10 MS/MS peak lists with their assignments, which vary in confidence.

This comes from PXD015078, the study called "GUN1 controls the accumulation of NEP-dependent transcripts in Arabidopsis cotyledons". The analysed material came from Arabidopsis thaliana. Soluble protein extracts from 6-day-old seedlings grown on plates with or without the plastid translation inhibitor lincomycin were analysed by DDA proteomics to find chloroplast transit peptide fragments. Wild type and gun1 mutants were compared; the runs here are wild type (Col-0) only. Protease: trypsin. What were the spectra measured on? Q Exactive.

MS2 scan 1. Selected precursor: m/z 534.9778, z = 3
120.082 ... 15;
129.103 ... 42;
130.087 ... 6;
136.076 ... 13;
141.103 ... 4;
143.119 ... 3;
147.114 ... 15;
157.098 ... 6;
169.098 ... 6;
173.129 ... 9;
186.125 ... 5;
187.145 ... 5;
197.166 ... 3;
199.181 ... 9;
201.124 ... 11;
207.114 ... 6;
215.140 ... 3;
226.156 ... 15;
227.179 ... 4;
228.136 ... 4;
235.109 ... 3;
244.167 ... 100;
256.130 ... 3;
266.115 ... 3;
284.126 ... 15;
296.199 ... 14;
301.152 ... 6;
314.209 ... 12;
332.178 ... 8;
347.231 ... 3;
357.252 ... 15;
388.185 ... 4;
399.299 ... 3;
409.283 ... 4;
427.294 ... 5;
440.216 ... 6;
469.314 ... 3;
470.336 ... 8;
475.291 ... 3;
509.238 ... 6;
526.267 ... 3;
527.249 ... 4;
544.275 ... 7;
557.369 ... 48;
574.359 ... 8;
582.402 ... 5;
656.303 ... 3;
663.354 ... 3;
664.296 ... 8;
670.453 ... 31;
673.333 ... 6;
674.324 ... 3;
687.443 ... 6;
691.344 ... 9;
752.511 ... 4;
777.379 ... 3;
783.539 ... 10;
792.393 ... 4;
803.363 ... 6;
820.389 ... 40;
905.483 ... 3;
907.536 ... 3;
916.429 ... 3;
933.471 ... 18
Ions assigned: Imm-F 120.082; a2 129.103; y1-NH3 130.087; y1 147.114; b2 157.098; LS-CO internal 173.129; LL-CO internal 199.181; LS internal 201.124; SF-CO internal 207.114; y2-H2O 226.156; LL internal 227.179; SF internal 235.109; y2 244.167; LLS-H2O internal 296.199; DK[Carbamidomethyl] internal 301.152; LLS internal 314.209; y3 357.252; DK[Carbamidomethyl]S internal 388.185; LLSL internal 427.294; b4-NH3 440.216; y4 470.336; b5-H2O 526.267; b5-NH3 527.249; b5 544.275; y5 557.369; a6 663.354; y6 670.453; b6-H2O 673.333; b6-NH3 674.324; b6 691.344; y7 783.539; a7 792.393; b7-NH3 803.363; b7 820.389; a8 905.483; b8 933.471
Best hit: GVDK[Carbamidomethyl]SFELLSLLPK 55%; or [Carbamidomethyl]-GVDKSFELLSLLPK 15%
These differ only in where the modification sits.
Measured neutral mass: 1601.912 Da

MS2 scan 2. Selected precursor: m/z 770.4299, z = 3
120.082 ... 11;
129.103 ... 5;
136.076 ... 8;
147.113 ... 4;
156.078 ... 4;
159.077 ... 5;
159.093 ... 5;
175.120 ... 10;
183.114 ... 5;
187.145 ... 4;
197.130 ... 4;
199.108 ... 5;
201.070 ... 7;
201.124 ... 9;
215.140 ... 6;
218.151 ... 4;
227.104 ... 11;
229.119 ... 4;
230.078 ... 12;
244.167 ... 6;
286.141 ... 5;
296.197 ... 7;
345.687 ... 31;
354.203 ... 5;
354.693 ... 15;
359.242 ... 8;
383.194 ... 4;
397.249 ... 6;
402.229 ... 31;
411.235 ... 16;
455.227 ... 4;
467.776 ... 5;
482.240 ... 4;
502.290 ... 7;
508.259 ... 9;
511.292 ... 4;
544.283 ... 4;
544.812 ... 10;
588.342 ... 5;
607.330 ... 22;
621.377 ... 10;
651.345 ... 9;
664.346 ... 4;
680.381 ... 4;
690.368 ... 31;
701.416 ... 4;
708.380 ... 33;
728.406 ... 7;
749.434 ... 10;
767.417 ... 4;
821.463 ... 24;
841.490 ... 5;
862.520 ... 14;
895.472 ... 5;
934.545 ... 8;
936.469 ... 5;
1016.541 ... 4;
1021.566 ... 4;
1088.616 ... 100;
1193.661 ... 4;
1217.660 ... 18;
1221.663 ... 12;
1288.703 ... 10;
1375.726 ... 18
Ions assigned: Imm-Y 136.076; SA internal 159.077; y1 175.120; VT[Dehydrated] internal 183.114; T[Dehydrated]L internal 197.130; EP-CO internal 199.108; b2-H2O 201.070; LS internal 201.124; EP internal 227.104; LVT[Dehydrated] internal 296.197; y3 359.242; T[Dehydrated]LLS internal 397.249; b5-H2O 508.259; y9 2+ 544.812; b6-H2O 607.330; y5 621.377; a7 680.381; b7-H2O 690.368; b7 708.380; y6 749.434; b8 821.463; y7 862.520; b9 934.545; y9 1088.616; a12 1193.661; y10 1217.660; b12 1221.663; y11 1288.703; y12 1375.726
Best hit: M[Oxidation]APPLVT[Dehydrated]LLSAEPEIQYVALR 40%
Measured neutral mass: 2308.268 Da

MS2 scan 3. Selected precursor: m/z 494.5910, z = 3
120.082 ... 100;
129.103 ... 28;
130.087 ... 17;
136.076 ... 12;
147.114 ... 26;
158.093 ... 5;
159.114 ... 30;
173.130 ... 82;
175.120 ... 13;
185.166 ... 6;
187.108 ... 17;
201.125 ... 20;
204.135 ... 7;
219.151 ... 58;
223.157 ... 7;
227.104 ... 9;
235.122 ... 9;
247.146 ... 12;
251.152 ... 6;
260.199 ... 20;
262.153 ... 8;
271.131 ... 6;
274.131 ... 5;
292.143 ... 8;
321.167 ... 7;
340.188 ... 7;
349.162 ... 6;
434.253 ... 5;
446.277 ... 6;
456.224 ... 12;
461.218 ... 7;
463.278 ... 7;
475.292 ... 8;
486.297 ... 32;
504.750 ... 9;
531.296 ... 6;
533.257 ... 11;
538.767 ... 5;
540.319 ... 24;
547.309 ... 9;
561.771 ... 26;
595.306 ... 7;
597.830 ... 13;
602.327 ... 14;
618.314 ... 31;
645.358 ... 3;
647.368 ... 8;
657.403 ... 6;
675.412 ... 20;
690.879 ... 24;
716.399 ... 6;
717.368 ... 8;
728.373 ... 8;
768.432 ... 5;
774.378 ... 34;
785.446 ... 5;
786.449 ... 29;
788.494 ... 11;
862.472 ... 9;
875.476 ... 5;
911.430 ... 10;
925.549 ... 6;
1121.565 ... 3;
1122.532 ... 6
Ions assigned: Imm-F 120.082; y1-NH3 158.093; y1 175.120; a2 219.151; b2 247.146; GPH internal 292.143; GGPH internal 349.162; y9 2+ 456.224; b11 2+ 504.750; y5 531.296; y11 2+ 533.257; y12 2+ 561.771; y6 602.327; y13 2+ 618.314; y7 717.368; y8 774.378; y9 911.430; b12 1121.565; y12 1122.532
Best hit: FVIGGPHGDAGLT[Formyl]GR 75%
Measured neutral mass: 1480.751 Da

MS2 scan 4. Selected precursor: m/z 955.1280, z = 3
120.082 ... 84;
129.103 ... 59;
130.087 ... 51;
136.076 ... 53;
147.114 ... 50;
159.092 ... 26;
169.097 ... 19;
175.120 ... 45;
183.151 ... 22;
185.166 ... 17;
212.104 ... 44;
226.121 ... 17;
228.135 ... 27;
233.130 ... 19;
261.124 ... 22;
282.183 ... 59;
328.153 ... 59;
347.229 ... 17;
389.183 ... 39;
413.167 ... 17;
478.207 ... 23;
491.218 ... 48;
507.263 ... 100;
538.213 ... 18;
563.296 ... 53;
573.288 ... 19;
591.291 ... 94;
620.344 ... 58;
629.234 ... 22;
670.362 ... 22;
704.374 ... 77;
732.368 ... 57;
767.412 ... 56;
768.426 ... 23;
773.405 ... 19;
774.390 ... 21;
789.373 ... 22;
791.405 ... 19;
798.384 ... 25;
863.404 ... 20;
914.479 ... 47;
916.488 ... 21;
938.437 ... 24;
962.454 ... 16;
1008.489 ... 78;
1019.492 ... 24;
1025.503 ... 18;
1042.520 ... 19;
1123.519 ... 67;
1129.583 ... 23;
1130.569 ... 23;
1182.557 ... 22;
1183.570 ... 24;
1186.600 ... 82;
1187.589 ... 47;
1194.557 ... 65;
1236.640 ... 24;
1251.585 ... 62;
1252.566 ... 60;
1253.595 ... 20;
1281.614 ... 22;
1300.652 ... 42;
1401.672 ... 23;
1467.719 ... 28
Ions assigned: Imm-F 120.082; y1-H2O 129.103; y1-NH3 130.087; y1 147.114; PN internal 212.104; AGP internal 226.121; y3 347.229; b5 478.207; y4 507.263; a6 563.296; b6-H2O 573.288; b6 591.291; y5 620.344; b7 704.374; y6 767.412; b8-H2O 773.405; b8 791.405; y14-NH3 2+ 798.384; y7 914.479; b9 938.437; y8-NH3 1025.503; y8 1042.520; b11 1123.519; y9 1129.583; y10 1186.600; b13-CH4SO 1187.589; b12 1194.557; b13 1251.585; y11 1300.652; y12 1401.672
Best hit: HT[Formyl]GPGILSM[Oxidation]ANAGPNTNGSQFFIC[Carbamidomethyl]TVK 45%; or [Formyl]-HTGPGILSM[Oxidation]ANAGPNTNGSQFFIC[Carbamidomethyl]TVK 30%
These differ only in where the modification sits.
Measured neutral mass: 2862.362 Da

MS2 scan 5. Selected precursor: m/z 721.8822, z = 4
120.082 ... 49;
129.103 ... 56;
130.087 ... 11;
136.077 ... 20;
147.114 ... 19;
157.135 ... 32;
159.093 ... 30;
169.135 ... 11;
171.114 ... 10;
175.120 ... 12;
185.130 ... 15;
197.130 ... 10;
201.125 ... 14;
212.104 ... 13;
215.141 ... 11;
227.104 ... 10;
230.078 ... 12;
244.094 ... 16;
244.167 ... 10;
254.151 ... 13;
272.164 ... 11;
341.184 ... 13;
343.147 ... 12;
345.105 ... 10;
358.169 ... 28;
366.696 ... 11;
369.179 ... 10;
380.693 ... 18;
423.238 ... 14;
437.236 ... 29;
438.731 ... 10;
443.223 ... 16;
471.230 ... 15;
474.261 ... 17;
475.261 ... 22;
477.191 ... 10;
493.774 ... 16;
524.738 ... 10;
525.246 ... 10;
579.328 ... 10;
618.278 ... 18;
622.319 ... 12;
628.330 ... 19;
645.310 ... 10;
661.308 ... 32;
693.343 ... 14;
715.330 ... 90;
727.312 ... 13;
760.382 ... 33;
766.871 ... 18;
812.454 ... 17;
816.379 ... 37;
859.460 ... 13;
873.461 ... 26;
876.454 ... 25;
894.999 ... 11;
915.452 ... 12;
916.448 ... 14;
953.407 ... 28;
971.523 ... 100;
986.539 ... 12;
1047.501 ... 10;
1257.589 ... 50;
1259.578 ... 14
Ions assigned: y1-H2O 129.103; y1-NH3 130.087; y1 147.114; a2 157.135; b2 185.130; TL-H2O internal 197.130; LS internal 201.125; PN internal 212.104; TL internal 215.141; y2 244.167; b3-H2O 254.151; b3 272.164; y3-H2O 341.184; PNM internal 343.147; y7 2+ 358.169; b4-H2O 369.179; b7 2+ 380.693; b8 2+ 437.236; SDHH internal 477.191; b9 2+ 493.774; y6 618.278; b12-H2O 2+ 628.330; b6 661.308; y13 2+ 693.343; y7 715.330; b7 760.382; y8 816.379; b8 873.461; y17-H2O 2+ 876.454; y9 915.452; b9 986.539; y12 1257.589
Best hit: ALSDHHVLLEGTLLKPNMVTPGSDS[Formyl]PK 60%; or ALSDHHVLLEGTLLKPNMVTPGS[Formyl]DSPK 25%
These differ only in where the modification sits.
Measured neutral mass: 2883.500 Da

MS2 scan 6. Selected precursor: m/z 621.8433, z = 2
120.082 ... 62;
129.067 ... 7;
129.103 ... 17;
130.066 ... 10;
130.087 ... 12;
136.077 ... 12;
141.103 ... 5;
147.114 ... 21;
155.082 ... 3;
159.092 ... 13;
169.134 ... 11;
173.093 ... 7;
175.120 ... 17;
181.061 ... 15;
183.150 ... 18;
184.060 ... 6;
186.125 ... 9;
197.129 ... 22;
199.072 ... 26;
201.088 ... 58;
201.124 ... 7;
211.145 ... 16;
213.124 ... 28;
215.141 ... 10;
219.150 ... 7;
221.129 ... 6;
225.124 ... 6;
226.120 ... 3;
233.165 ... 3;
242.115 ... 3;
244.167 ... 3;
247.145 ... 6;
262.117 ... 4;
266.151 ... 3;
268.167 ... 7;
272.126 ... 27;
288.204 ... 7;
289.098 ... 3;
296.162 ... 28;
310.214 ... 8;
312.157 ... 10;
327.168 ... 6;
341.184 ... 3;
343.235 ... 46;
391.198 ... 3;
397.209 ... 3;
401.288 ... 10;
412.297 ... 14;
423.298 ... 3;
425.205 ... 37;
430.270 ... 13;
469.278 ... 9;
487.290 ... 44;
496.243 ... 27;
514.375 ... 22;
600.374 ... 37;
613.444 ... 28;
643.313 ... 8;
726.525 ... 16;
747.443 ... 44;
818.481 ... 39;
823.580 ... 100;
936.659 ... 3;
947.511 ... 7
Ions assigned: Imm-F 120.082; y1-H2O 129.103; y1-NH3 130.087; y1 147.114; AE-CO internal 173.093; a2 197.129; AE internal 201.088; b2 225.124; GSP internal 242.115; a3 268.167; AEA internal 272.126; b3 296.162; GSPV internal 341.184; y3 343.235; a4 397.209; b4 425.205; y4 430.270; y5-H2O 469.278; y5 487.290; b5 496.243; y6 600.374; b6 643.313; y7 747.443; y8 818.481
Best hit: [Glu->pyro-Glu]-EIAEAFLGSPVK 75%
Measured neutral mass: 1241.672 Da

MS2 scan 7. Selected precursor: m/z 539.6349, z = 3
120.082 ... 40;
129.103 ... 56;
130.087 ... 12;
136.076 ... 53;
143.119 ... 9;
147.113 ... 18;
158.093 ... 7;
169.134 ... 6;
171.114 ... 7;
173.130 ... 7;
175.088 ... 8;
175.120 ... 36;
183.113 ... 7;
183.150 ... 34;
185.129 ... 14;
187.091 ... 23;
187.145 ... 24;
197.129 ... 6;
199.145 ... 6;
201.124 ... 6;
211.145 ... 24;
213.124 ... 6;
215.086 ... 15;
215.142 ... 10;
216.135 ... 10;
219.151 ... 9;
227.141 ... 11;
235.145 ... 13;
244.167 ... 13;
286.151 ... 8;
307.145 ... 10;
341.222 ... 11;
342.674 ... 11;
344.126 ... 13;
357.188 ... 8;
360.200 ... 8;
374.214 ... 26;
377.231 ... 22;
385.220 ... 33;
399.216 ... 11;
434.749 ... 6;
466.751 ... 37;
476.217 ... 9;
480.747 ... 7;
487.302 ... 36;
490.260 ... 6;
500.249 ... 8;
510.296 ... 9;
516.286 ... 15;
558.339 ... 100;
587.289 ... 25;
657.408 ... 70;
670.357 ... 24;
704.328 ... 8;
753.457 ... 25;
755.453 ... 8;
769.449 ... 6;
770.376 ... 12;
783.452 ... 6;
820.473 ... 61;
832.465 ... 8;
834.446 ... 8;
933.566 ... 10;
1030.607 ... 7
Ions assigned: Imm-Y 136.076; VA-CO internal 143.119; y1-NH3 158.093; VA internal 171.114; y1 175.120; PL-CO internal 183.150; AI internal 185.129; b2-CH4SO 197.129; PL internal 211.145; SK internal 216.135; y2-NH3 286.151; b6 2+ 342.674; y3-NH3 357.188; y3 374.214; b7 2+ 399.216; b8 2+ 480.747; y4 487.302; y5 558.339; b5 587.289; y6 657.408; y7 820.473; y8 933.566; y9 1030.607
Best hit: M[Oxidation]IE[Dehydrated]SKPLYVAIAQR 45%; or M[Oxidation]IES[Dehydrated]KPLYVAIAQR 40%
These differ only in where the modification sits.
Measured neutral mass: 1615.883 Da

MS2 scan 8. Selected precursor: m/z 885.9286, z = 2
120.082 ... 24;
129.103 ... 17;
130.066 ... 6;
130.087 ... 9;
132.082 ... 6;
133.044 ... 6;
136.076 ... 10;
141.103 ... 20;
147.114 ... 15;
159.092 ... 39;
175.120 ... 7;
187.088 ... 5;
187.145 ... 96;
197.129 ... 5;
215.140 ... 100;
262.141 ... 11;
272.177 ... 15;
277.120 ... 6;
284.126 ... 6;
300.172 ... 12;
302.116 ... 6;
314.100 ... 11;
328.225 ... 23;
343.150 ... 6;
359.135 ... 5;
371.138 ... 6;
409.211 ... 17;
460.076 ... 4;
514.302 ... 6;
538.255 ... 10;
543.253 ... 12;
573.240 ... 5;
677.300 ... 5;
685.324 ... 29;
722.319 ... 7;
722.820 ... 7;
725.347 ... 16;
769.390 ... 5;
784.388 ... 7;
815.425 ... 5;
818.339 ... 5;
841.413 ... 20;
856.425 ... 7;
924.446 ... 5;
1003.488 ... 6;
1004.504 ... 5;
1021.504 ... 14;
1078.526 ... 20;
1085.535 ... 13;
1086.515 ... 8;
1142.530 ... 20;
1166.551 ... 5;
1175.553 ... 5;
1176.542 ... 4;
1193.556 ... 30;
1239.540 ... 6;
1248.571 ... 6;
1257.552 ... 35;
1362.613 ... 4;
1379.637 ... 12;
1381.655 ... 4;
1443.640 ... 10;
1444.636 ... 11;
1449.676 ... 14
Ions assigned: Imm-F 120.082; y1-H2O 129.103; y1-NH3 130.087; y1 147.114; Imm-W 159.092; a2 187.145; b2-H2O 197.129; b2 215.140; y2 262.141; IW-CO internal 272.177; FE internal 277.120; IW internal 300.172; WN[Deamidated] internal 302.116; b3 328.225; WN[Deamidated]G internal 359.135; y3 409.211; b4 514.302; y4 538.255; y9 2+ 543.253; PM[Oxidation]GVFE internal 677.300; y5 685.324; y12 2+ 722.319; y12 2+ isotope 722.820; y6 784.388; y7 841.413; y8-CH4SO 924.446; y9-CH4SO 1021.504; y10-CH4SO 1078.526; b10 1086.515; y10 1142.530; y11-CH4SO 1193.556; y11-H2O 1239.540; y11 1257.552; y12-CH4SO 1379.637; y12 1443.640; y12 isotope 1444.636
Best hit: TIIWN[Deamidated]GPM[Oxidation]GVFEFDK 98%
Modified residues: deamidation on N5 and oxidation on M8
Chemical formula: C83H119N17O24S
Calculated mass: 1769.8335 Da
Mass error: +5.2 ppm
Measured neutral mass: 1769.843 Da

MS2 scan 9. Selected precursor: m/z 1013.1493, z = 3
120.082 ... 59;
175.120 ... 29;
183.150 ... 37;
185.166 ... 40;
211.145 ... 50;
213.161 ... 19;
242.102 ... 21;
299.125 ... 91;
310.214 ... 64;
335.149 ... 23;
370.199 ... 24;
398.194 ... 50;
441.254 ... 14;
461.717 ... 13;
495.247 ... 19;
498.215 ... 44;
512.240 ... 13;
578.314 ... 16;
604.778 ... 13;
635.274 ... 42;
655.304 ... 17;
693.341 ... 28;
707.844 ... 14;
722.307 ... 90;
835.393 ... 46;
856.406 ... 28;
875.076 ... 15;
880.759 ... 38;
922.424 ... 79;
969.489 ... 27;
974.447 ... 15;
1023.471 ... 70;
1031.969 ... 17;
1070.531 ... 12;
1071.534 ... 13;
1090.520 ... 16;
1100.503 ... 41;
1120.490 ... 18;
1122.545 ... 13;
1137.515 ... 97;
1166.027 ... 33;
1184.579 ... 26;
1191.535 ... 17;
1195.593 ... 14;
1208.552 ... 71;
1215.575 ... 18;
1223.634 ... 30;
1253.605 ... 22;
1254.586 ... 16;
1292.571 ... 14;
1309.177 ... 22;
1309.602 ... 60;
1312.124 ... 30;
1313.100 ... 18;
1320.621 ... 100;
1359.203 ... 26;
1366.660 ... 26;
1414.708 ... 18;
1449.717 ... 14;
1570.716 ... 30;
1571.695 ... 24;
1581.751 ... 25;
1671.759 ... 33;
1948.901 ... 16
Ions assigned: nothing assigned
Best hit: not identified
Measured neutral mass: 3036.426 Da

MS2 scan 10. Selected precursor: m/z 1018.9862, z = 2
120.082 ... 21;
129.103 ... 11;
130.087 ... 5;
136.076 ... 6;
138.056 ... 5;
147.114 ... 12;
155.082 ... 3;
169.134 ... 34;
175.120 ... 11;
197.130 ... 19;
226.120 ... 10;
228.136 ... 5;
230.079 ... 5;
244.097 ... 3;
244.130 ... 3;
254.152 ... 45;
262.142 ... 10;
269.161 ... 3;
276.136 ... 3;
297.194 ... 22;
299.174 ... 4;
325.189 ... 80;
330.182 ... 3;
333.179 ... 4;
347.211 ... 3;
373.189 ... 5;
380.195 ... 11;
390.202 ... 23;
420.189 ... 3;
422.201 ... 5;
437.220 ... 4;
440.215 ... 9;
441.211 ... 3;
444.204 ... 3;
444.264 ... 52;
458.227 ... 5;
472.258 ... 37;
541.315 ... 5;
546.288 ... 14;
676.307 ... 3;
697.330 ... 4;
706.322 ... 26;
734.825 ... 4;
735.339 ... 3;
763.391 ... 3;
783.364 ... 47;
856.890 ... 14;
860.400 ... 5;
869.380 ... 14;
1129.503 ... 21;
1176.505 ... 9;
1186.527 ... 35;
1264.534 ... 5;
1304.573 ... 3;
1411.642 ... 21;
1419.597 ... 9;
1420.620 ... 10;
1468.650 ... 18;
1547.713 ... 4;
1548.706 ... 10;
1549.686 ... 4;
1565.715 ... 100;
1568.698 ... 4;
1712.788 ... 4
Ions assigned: Imm-F 120.082; y1-H2O 129.103; y1-NH3 130.087; Imm-Y 136.076; y1 147.114; PG internal 155.082; a2 169.134; b2 197.130; PQ internal 226.120; VGA internal 228.136; y2-H2O 244.130; b3 254.152; y2 262.142; GAF internal 276.136; a4 297.194; b4 325.189; y3 333.179; GAFP internal 373.189; PGPQ internal 380.195; y4 390.202; PGPQG internal 437.220; a5 444.264; b5 472.258; y6 546.288; y7 706.322; y14 2+ 734.825; y15 2+ 783.364; y16 2+ 856.890; y8 869.380; y10 1129.503; y11 1186.527; y13 1411.642; y14 1468.650; y15-H2O 1547.713; b15 1548.706; y15 1565.715; y16 1712.788
Best hit: PVGAFPGPQGPYYC[Carbamidomethyl]GVGADK 99%
Modified residues: carbamidomethylation on C14
Chemical formula: C93H133N23O27S
Calculated mass: 2035.9462 Da
Mass error: +5.7 ppm
Measured neutral mass: 2035.958 Da